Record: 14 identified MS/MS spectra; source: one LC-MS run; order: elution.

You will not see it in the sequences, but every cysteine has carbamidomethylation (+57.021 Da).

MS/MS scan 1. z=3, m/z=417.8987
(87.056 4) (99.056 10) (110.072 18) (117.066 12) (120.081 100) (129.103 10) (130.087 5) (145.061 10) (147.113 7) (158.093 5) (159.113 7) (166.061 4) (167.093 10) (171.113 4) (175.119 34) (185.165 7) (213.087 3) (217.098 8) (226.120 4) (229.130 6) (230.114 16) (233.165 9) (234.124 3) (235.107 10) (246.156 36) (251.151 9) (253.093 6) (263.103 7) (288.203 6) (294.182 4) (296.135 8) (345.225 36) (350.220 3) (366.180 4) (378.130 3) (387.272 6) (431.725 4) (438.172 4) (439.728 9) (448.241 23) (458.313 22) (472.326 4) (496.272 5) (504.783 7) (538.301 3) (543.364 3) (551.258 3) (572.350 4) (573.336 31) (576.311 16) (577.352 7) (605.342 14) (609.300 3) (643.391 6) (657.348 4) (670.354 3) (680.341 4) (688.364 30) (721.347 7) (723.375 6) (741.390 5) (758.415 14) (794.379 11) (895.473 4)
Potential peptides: {"GSVLHDANLVAR": "very high"}
Modifications: none
Error: +0.9 ppm
Residues whose order the peaks leave open: G1-S2
What each peak is: 175.119 (y1); 246.156 (y2); 345.225 (y3); 458.313 (y4); 572.350 (y5); 643.391 (y6); 758.415 (y7); 895.473 (y8); 448.241 (y8(2+)); 504.783 (y9(2+)); 145.061 (b2); 609.300 (b6); 680.341 (b7); 794.379 (b8); 158.093 (y1-NH3); 229.130 (y2-NH3); 741.390 (y7-NH3); 439.728 (y8-NH3(2+)); 496.272 (y9-NH3(2+)); 226.120 (b3-H2O); 117.066 (a2); 171.113 (int. VA); 251.151 (int. LH); 253.093 (int. HD); 350.220 (int. VLH); 366.180 (int. LHD); 438.172 (int. HDAN); 87.056 (imm(N)); 110.072 (imm(H))

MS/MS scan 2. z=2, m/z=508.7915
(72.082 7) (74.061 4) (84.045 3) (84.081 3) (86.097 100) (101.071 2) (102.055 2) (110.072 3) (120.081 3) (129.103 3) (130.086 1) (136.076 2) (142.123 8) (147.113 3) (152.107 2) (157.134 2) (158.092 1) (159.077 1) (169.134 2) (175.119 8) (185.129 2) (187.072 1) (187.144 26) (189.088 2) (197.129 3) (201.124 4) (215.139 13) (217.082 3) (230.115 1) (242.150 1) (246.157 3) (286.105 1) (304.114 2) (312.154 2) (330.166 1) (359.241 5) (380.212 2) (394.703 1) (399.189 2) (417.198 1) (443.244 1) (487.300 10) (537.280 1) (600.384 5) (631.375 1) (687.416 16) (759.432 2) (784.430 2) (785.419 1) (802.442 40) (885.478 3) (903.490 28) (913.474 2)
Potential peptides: {"ITDSLQLAR": "very high"}
Modifications: none
Error: +2.2 ppm
Residues whose order the peaks leave open: none
What each peak is: 175.119 (y1); 246.157 (y2); 359.241 (y3); 487.300 (y4); 600.384 (y5); 687.416 (y6); 802.442 (y7); 903.490 (y8); 215.139 (b2); 330.166 (b3); 417.198 (b4); 158.092 (y1-NH3); 784.430 (y7-H2O); 785.419 (y7-NH3); 885.478 (y8-H2O); 443.244 (y8-H2O(2+)); 197.129 (b2-H2O); 312.154 (b3-H2O); 399.189 (b4-H2O); 187.144 (a2); 157.134 (int. LA-CO); 185.129 (int. LA); 189.088 (int. TD-CO); 201.124 (int. SL); 217.082 (int. TD); 242.150 (int. LQ); 286.105 (int. TDS-H2O); 304.114 (int. TDS); 74.061 (imm(T)); 84.045 (imm(Q-NH3)); 86.097 (imm(L/I)); 101.071 (imm(Q))

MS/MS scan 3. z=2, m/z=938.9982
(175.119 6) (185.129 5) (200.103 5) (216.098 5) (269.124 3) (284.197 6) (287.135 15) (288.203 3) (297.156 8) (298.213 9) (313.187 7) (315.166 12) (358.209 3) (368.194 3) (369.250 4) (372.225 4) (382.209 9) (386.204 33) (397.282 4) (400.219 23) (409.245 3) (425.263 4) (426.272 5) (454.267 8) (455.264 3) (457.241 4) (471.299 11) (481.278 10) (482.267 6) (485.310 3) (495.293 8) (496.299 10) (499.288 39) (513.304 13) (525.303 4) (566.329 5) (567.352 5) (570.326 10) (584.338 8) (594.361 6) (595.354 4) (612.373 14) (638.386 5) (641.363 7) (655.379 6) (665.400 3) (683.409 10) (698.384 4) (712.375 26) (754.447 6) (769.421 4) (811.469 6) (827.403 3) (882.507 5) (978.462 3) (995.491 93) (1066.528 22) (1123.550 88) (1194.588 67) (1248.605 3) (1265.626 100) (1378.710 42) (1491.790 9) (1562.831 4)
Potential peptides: {"VSQALIAAGAPADSEAHIR": "very high"}
Modifications: none
Error: +0.8 ppm
Residues whose order the peaks leave open: V1-Q3, P11-A12, S14-E15
What each peak is: 175.119 (y1); 288.203 (y2); 425.263 (y3); 496.299 (y4); 712.375 (y6); 827.403 (y7); 995.491 (y9); 1066.528 (y10); 1123.550 (y11); 1194.588 (y12); 1265.626 (y13); 1378.710 (y14); 1491.790 (y15); 1562.831 (y16); 315.166 (b3); 386.204 (b4); 499.288 (b5); 612.373 (b6); 683.409 (b7); 754.447 (b8); 811.469 (b9); 882.507 (b10); 978.462 (y9-NH3); 1248.605 (y13-NH3); 297.156 (b3-H2O); 368.194 (b4-H2O); 481.278 (b5-H2O); 482.267 (b5-NH3); 594.361 (b6-H2O); 665.400 (b7-H2O); 358.209 (a4); 471.299 (a5); 185.129 (int. AL); 200.103 (int. QA); 216.098 (int. SQ); 269.124 (int. SQA-H2O); 287.135 (int. SQA); 298.213 (int. ALI); 313.187 (int. QAL); 369.250 (int. ALIA); 400.219 (int. SQAL); 426.272 (int. QALI); 595.354 (b6-H2O 13C)

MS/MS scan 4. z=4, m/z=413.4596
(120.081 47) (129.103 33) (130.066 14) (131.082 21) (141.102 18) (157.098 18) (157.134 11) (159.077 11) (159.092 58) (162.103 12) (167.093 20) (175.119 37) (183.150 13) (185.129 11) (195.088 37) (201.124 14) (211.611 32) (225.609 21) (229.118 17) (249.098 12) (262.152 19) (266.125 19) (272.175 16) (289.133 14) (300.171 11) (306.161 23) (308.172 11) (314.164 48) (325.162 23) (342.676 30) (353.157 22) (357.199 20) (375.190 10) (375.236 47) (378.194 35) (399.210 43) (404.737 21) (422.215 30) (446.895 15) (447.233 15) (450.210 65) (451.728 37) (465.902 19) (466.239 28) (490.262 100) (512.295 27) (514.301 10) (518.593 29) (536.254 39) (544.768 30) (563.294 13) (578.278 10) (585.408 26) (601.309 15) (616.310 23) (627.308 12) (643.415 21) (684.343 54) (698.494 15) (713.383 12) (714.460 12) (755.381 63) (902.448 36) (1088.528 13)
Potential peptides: {"PSAGHIWFAGHDISR": "high"}
Modifications: none
Error: +1.8 ppm
Residues whose order the peaks leave open: S2-A3
What each peak is: 175.119 (y1); 262.152 (y2); 375.236 (y3); 490.262 (y4); 314.164 (y5(2+)); 684.343 (y6); 342.676 (y6(2+)); 755.381 (y7); 378.194 (y7(2+)); 902.448 (y8); 451.728 (y8(2+)); 1088.528 (y9); 544.768 (y9(2+)); 601.309 (y10(2+)); 446.895 (y11(3+)); 465.902 (y12(3+)); 518.593 (y14(3+)); 450.210 (b5); 225.609 (b5(2+)); 563.294 (b6); 375.190 (b7(2+)); 536.254 (y9-NH3(2+)); 157.098 (a2); 422.215 (a5); 131.082 (int. SA-CO); 159.077 (int. SA); 167.093 (int. GH-CO); 195.088 (int. GH); 201.124 (int. IS); 229.118 (int. DI); 266.125 (int. AGH); 272.175 (int. IW-CO); 300.171 (int. IW); 308.172 (int. GHI); 353.157 (int. SAGH); 447.233 (int. IWF); 120.081 (imm(F)); 159.092 (imm(W)); 466.239 (y12(3+) 13C)

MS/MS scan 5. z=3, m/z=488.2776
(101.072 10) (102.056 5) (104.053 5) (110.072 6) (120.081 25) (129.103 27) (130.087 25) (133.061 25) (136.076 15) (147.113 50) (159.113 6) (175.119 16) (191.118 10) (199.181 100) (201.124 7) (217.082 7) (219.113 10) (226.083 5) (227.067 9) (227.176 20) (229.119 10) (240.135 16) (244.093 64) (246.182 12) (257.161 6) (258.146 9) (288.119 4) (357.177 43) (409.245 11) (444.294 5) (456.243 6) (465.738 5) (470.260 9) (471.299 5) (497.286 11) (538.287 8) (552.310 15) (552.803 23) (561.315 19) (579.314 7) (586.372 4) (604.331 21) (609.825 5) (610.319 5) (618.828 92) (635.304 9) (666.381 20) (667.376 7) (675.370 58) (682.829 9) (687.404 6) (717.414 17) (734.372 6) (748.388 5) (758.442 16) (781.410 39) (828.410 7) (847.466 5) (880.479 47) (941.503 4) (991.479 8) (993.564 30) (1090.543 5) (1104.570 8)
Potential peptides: {"IIDQLVDKEYVK": "very high"}
Modifications: none
Error: +2.1 ppm
Residues whose order the peaks leave open: none
What each peak is: 147.113 (y1); 246.182 (y2); 409.245 (y3); 538.287 (y4); 666.381 (y5); 781.410 (y6); 880.479 (y7); 993.564 (y8); 497.286 (y8(2+)); 561.315 (y9(2+)); 618.828 (y10(2+)); 675.370 (y11(2+)); 227.176 (b2); 470.260 (b4); 129.103 (y1-H2O); 130.087 (y1-NH3); 552.310 (y9-H2O(2+)); 552.803 (y9-NH3(2+)); 609.825 (y10-H2O(2+)); 610.319 (y10-NH3(2+)); 199.181 (a2); 201.124 (int. ID-CO); 229.119 (int. ID); 240.135 (int. KE-H2O); 244.093 (int. DQ); 258.146 (int. KE); 357.177 (int. IDQ); 456.243 (int. DQLV); 101.072 (imm(Q)); 102.056 (imm(E)); 136.076 (imm(Y)); 667.376 (y5 13C)

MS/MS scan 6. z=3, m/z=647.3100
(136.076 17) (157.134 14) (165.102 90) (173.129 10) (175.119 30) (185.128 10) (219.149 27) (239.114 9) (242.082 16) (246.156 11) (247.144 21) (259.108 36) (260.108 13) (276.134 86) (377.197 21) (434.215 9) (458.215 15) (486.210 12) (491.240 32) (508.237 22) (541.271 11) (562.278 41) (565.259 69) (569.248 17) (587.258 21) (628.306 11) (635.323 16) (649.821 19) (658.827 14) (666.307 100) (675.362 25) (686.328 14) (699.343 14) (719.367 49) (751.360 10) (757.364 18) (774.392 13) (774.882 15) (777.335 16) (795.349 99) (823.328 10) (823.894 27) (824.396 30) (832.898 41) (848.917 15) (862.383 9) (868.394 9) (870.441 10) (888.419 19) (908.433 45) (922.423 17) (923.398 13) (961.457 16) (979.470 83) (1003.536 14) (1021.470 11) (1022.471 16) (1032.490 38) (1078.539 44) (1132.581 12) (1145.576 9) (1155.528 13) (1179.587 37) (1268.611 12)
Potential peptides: {"FQYGQHTVAIETGMMAR": "very high"}
Modifications: none
Error: +0.1 ppm
Residues whose order the peaks leave open: F1-Q2, G4-Q5
What each peak is: 175.119 (y1); 246.156 (y2); 377.197 (y3); 508.237 (y4); 565.259 (y5); 666.307 (y6); 795.349 (y7); 908.433 (y8); 979.470 (y9); 1078.539 (y10); 1179.587 (y11); 658.827 (y12(2+)); 751.360 (y14(2+)); 832.898 (y15(2+)); 276.134 (b2); 862.383 (b7); 961.457 (b8); 1032.490 (b9); 1145.576 (b10); 777.335 (y7-H2O); 649.821 (y12-H2O(2+)); 823.894 (y15-H2O(2+)); 888.419 (y16-NH3(2+)); 259.108 (b2-NH3); 157.134 (int. AI-CO); 185.128 (int. AI); 239.114 (int. HT); 486.210 (int. YGQH); 136.076 (imm(Y)); 260.108 (b2-NH3 13C); 824.396 (y15-H2O(2+) 13C)

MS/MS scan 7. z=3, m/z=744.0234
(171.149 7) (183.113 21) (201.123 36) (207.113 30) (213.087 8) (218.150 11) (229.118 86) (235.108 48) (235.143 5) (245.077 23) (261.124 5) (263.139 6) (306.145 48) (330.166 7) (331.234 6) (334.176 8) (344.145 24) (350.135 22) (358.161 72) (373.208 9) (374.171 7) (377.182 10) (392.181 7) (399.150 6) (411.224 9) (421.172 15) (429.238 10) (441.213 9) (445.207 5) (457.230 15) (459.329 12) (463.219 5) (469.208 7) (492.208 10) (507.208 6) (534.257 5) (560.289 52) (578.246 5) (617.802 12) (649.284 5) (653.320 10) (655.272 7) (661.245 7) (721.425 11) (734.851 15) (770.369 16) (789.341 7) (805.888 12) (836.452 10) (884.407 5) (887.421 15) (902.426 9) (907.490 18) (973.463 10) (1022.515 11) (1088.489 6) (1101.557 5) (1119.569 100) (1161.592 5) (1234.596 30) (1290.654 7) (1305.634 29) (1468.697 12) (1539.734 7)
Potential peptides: {"LDEVYAAYADPDADFDKLAK": "very high"}
Modifications: none
Error: +0.3 ppm
Residues whose order the peaks leave open: L1-D2, F15-D16, A19-K20
What each peak is: 218.150 (y2); 331.234 (y3); 459.329 (y4); 721.425 (y6); 836.452 (y7); 907.490 (y8); 1022.515 (y9); 1119.569 (y10); 560.289 (y10(2+)); 1234.596 (y11); 617.802 (y11(2+)); 1305.634 (y12); 653.320 (y12(2+)); 1468.697 (y13); 734.851 (y13(2+)); 1539.734 (y14); 770.369 (y14(2+)); 805.888 (y15(2+)); 887.421 (y16(2+)); 229.118 (b2); 358.161 (b3); 457.230 (b4); 1101.557 (y10-H2O); 201.123 (a2); 330.166 (a3); 429.238 (a4); 207.113 (int. YA-CO); 213.087 (int. DP); 235.108 (int. YA); 235.143 (int. VY-CO); 245.077 (int. DE); 263.139 (int. VY); 306.145 (int. YAA); 334.176 (int. VYA); 344.145 (int. DEV); 350.135 (int. YAD); 374.171 (int. EVY-H2O); 377.182 (int. AAYA); 392.181 (int. EVY); 399.150 (int. ADPD); 421.172 (int. AYAD); 463.219 (int. EVYA); 469.208 (int. YAAY); 507.208 (int. DEVY); 661.245 (int. PDADFD)

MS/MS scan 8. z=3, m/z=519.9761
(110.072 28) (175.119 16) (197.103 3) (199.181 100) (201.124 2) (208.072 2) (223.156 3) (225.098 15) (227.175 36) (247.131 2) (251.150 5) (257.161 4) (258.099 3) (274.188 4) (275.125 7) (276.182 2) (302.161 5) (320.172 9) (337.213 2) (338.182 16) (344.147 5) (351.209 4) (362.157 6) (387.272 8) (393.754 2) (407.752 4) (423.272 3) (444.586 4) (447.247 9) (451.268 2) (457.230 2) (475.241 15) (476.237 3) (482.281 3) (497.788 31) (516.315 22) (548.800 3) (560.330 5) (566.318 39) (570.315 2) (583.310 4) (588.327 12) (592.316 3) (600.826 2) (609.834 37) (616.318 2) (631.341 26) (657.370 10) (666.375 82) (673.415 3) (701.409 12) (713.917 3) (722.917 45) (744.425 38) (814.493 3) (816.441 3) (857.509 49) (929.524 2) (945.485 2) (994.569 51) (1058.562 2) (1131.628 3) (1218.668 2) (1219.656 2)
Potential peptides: {"LLLSHHLLDEIVR": "very high"}
Modifications: none
Error: +1.7 ppm
Residues whose order the peaks leave open: none
What each peak is: 175.119 (y1); 274.188 (y2); 387.272 (y3); 516.315 (y4); 631.341 (y5); 744.425 (y6); 857.509 (y7); 994.569 (y8); 497.788 (y8(2+)); 1131.628 (y9); 566.318 (y9(2+)); 1218.668 (y10); 609.834 (y10(2+)); 666.375 (y11(2+)); 444.586 (y11(3+)); 722.917 (y12(2+)); 482.281 (y12(3+)); 227.175 (b2); 701.409 (b6); 351.209 (b6(2+)); 814.493 (b7); 407.752 (b7(2+)); 257.161 (y2-NH3); 600.826 (y10-H2O(2+)); 657.370 (y11-H2O(2+)); 713.917 (y12-H2O(2+)); 199.181 (a2); 673.415 (a6); 197.103 (int. SH-CO); 201.124 (int. LS); 223.156 (int. HL-CO); 225.098 (int. SH); 247.131 (int. HH-CO); 251.150 (int. HL); 275.125 (int. HH); 320.172 (int. LSH-H2O); 338.182 (int. LSH); 344.147 (int. SHH-H2O); 362.157 (int. SHH); 451.268 (int. LLSH); 457.230 (int. DEIV); 475.241 (int. LSHH); 110.072 (imm(H)); 476.237 (int. LSHH 13C); 1219.656 (y10 13C)

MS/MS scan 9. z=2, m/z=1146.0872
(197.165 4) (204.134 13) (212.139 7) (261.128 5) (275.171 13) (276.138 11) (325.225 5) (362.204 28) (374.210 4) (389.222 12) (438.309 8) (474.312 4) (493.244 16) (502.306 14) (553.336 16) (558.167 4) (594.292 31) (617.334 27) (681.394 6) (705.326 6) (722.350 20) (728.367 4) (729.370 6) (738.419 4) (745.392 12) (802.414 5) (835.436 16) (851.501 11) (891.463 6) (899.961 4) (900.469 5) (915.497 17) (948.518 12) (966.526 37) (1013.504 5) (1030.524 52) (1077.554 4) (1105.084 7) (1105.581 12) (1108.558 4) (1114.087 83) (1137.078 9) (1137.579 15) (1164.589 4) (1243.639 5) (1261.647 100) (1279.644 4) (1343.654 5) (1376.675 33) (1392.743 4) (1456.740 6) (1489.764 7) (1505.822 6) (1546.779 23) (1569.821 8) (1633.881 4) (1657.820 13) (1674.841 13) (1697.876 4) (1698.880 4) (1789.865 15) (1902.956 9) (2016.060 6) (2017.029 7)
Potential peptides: {"KM(ox)ILDQGIDPSELLQTMSAGK": "very high"}
Modifications: oxidation on M2
Error: +2.2 ppm
Residues whose order the peaks leave open: K1-M2, G20-K21
What each peak is: 204.134 (y2); 275.171 (y3); 362.204 (y4); 493.244 (y5); 594.292 (y6); 722.350 (y7); 835.436 (y8); 948.518 (y9); 1077.554 (y10); 1164.589 (y11); 1261.647 (y12); 1376.675 (y13); 1489.764 (y14); 1546.779 (y15); 1674.841 (y16); 1789.865 (y17); 1902.956 (y18); 276.138 (b2); 389.222 (b3); 502.306 (b4); 617.334 (b5); 745.392 (b6); 802.414 (b7); 915.497 (b8); 1030.524 (b9); 1343.654 (b12); 1456.740 (b13); 1569.821 (b14); 1697.876 (b15); 899.961 (b16(2+)); 705.326 (y7-NH3); 1243.639 (y12-H2O); 1657.820 (y16-NH3); 212.139 (b2-CH4SO); 325.225 (b3-CH4SO); 438.309 (b4-CH4SO); 553.336 (b5-CH4SO); 681.394 (b6-CH4SO); 728.367 (b6-NH3); 738.419 (b7-CH4SO); 851.501 (b8-CH4SO); 966.526 (b9-CH4SO); 1013.504 (b9-NH3); 1279.644 (b12-CH4SO); 1392.743 (b13-CH4SO); 1505.822 (b14-CH4SO); 1633.881 (b15-CH4SO); 474.312 (a4); 1114.087 (parent-CH4SO(2+)); 1137.078 (parent-H2O(2+)); 1137.579 (parent-NH3(2+)); 261.128 (int. M(ox)I); 374.210 (int. M(ox)IL); 900.469 (b16(2+) 13C); 1698.880 (b15 13C)

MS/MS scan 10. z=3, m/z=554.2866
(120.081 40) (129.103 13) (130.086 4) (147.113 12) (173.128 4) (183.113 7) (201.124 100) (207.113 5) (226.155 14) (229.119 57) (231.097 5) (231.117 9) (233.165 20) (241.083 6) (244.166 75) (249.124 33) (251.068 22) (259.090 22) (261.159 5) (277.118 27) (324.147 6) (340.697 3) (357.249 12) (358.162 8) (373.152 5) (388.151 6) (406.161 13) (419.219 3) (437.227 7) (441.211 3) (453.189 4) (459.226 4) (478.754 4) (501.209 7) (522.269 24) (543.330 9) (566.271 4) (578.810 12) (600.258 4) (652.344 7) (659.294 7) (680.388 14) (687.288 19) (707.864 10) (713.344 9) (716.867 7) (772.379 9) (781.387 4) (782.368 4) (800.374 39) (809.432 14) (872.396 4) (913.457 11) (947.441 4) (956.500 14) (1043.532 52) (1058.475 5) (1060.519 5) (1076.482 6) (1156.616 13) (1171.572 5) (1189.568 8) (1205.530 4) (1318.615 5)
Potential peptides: {"VEEFISFEHWLPK": "very high"}
Modifications: none
Error: +5.0 ppm
Residues whose order the peaks leave open: none
What each peak is: 147.113 (y1); 244.166 (y2); 357.249 (y3); 543.330 (y4); 680.388 (y5); 340.697 (y5(2+)); 809.432 (y6); 956.500 (y7); 478.754 (y7(2+)); 1043.532 (y8); 522.269 (y8(2+)); 1156.616 (y9); 578.810 (y9(2+)); 652.344 (y10(2+)); 716.867 (y11(2+)); 781.387 (y12(2+)); 229.119 (b2); 358.162 (b3); 129.103 (y1-H2O); 130.086 (y1-NH3); 226.155 (y2-H2O); 707.864 (y11-H2O(2+)); 772.379 (y12-H2O(2+)); 201.124 (a2); 231.097 (int. EE-CO); 233.165 (int. FI-CO); 241.083 (int. EE-H2O); 249.124 (int. EF-CO); 259.090 (int. EE); 261.159 (int. FI); 277.118 (int. EF); 324.147 (int. HW); 388.151 (int. EEF-H2O); 406.161 (int. EEF); 437.227 (int. HWL); 453.189 (int. EHW); 501.209 (int. SFEH); 566.271 (int. EHWL); 600.258 (int. FEHW); 120.081 (imm(F))

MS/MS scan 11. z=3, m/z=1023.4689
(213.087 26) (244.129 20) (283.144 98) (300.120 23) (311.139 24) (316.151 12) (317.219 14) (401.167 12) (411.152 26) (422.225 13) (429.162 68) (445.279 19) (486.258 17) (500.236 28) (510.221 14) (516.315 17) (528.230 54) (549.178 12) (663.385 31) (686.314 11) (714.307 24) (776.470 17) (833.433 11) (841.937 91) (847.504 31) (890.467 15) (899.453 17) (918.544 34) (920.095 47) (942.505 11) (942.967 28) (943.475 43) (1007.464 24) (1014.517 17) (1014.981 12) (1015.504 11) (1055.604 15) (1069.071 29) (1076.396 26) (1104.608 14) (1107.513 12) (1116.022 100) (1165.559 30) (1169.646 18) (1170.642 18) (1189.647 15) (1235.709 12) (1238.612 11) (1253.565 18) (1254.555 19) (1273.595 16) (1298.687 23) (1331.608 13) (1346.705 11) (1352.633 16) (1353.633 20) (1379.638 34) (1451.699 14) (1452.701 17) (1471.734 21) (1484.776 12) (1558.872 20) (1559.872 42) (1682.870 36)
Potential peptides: {"YFPDSEVWCSDPTWENHAAIFAGAGIK": "very high"}
Modifications: only the fixed ones
Error: +1.2 ppm
Residues whose order the peaks leave open: Y1-F2, P3-D4, S5-E6, W8-C9, P12-T13, G23-A24, G25-K27
What each peak is: 317.219 (y3); 445.279 (y5); 516.315 (y6); 663.385 (y7); 776.470 (y8); 847.504 (y9); 918.544 (y10); 1055.604 (y11); 1169.646 (y12); 1298.687 (y13); 1484.776 (y14); 1682.870 (y16); 841.937 (y16(2+)); 899.453 (y17(2+)); 942.967 (y18(2+)); 1116.022 (y20(2+)); 1165.559 (y21(2+)); 1273.595 (y23(2+)); 1379.638 (y25(2+)); 920.095 (y25(3+)); 311.139 (b2); 833.433 (y16-NH3(2+)); 1107.513 (y20-NH3(2+)); 283.144 (a2); 213.087 (int. PD); 300.120 (int. PDS); 316.151 (int. SEV); 401.167 (int. SDPT); 429.162 (int. PDSE); 528.230 (int. PDSEV); 549.178 (int. WCSD); 714.307 (int. PDSEVW); 943.475 (y18(2+) 13C); 1170.642 (y12 13C)

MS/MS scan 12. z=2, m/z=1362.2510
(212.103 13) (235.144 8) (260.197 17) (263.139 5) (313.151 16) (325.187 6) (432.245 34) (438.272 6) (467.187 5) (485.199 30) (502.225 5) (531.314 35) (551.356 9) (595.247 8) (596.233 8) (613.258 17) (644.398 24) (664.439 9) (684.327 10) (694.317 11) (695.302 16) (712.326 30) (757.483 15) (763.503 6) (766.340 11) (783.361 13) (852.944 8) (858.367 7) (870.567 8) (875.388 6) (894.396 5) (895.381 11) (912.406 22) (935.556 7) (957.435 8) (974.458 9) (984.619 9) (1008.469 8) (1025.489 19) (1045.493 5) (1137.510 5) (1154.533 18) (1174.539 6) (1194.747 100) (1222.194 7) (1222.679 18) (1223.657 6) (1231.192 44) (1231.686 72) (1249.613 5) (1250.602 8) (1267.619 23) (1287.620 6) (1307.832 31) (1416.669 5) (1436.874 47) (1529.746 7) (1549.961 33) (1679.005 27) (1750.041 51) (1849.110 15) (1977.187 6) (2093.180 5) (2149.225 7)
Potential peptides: {"YVPNTGDQVAEIELPLNLLIVGDLK": "very high"}
Modifications: none
Error: +3.0 ppm
Residues whose order the peaks leave open: Y1-V2, P3-T5, G6-Q8, P15-L16, G22-D23, L24-K25
What each peak is: 260.197 (y2); 432.245 (y4); 531.314 (y5); 644.398 (y6); 757.483 (y7); 870.567 (y8); 984.619 (y9); 1194.747 (y11); 1307.832 (y12); 1436.874 (y13); 1549.961 (y14); 1679.005 (y15); 1750.041 (y16); 1849.110 (y17); 2149.225 (y20); 1231.192 (y23(2+)); 263.139 (b2); 875.388 (b8); 974.458 (b9); 1045.493 (b10); 1174.539 (b11); 1287.620 (b12); 1416.669 (b13); 1529.746 (b14); 1222.679 (y23-NH3(2+)); 858.367 (b8-NH3); 957.435 (b9-NH3); 235.144 (a2); 212.103 (int. PN); 313.151 (int. PNT); 325.187 (int. PLN); 438.272 (int. LPLN); 485.199 (int. PNTGD); 551.356 (int. PLNLL); 613.258 (int. PNTGDQ); 664.439 (int. PLNLLI); 1231.686 (y23(2+) 13C)

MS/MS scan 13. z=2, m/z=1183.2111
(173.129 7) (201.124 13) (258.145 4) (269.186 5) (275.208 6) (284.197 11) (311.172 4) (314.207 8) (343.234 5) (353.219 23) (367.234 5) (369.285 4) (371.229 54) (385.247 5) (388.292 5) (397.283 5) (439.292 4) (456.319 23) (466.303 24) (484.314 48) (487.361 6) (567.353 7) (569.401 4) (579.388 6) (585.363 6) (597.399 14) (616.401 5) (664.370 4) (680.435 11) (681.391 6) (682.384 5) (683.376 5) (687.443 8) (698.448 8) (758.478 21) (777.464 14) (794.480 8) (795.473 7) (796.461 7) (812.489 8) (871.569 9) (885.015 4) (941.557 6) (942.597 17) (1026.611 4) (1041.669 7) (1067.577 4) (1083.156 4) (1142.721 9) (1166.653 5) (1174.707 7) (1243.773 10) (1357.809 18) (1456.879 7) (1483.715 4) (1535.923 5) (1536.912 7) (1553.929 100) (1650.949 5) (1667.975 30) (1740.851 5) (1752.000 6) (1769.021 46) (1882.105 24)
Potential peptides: {"SLIGIITNPVNTTVAIAAEVLKK": "very high"}
Modifications: none
Error: +3.6 ppm
Residues whose order the peaks leave open: S1-L2
What each peak is: 275.208 (y2); 388.292 (y3); 487.361 (y4); 616.401 (y5); 687.443 (y6); 758.478 (y7); 871.569 (y8); 942.597 (y9); 1041.669 (y10); 1142.721 (y11); 1243.773 (y12); 1357.809 (y13); 1456.879 (y14); 1553.929 (y15); 777.464 (y15(2+)); 1667.975 (y16); 1769.021 (y17); 885.015 (y17(2+)); 1882.105 (y18); 941.557 (y18(2+)); 1026.611 (y20(2+)); 1083.156 (y21(2+)); 201.124 (b2); 314.207 (b3); 371.229 (b4); 484.314 (b5); 597.399 (b6); 698.448 (b7); 812.489 (b8); 1535.923 (y15-H2O); 1536.912 (y15-NH3); 1650.949 (y16-NH3); 1752.000 (y17-NH3); 353.219 (b4-H2O); 466.303 (b5-H2O); 579.388 (b6-H2O); 680.435 (b7-H2O); 794.480 (b8-H2O); 173.129 (a2); 343.234 (a4); 456.319 (a5); 569.401 (a6); 1174.707 (parent-NH3(2+)); 284.197 (int. LIG); 311.172 (int. NPV); 385.247 (int. GIIT); 397.283 (int. LIGI); 795.473 (b8-H2O 13C)

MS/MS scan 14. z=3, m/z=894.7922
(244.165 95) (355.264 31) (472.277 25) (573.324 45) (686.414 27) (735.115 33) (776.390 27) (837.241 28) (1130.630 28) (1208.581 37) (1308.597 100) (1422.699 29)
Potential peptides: {"SALQFAASIAGLMITTECMITDLPK": "high"}
Modifications: only the fixed ones
Error: +2.6 ppm
Residues whose order the peaks leave open: S1-S8, I9-L12, M13-I14, T15-M19, D22-L23, P24-K25
What each peak is: 244.165 (y2); 472.277 (y4); 573.324 (y5); 686.414 (y6); 1308.597 (y11); 776.390 (b8); 1130.630 (b12)

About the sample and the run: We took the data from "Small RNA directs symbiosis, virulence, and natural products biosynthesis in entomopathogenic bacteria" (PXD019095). The sample was sourced from Photorhabdus laumondii. Enzymatic digestion was performed using trypsin. MS used: Q Exactive.